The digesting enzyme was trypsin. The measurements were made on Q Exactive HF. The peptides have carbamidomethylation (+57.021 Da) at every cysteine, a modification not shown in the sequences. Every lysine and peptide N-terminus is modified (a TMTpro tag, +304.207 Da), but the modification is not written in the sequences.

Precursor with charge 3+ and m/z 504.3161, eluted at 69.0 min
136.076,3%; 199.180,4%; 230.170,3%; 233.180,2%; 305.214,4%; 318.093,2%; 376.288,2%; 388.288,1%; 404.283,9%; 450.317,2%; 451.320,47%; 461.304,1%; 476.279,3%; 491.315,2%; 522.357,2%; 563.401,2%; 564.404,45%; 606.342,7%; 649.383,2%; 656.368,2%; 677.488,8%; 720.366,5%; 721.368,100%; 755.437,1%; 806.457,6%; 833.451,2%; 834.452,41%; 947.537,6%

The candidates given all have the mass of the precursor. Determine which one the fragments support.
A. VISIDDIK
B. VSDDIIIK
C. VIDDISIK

Option: B; peptide: VSDDIIIK.

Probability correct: 99%
Marked peaks: [(305.214, "whole tag"), (318.093, "internal-SDD"), (376.288, "a1"), (404.283, "b1"), (451.320, "y1"), (491.315, "b2"), (564.404, "y2"), (606.342, "b3"), (677.488, "y3"), (721.368, "b4"), (806.457, "a5"), (834.452, "b5"), (947.537, "b6")]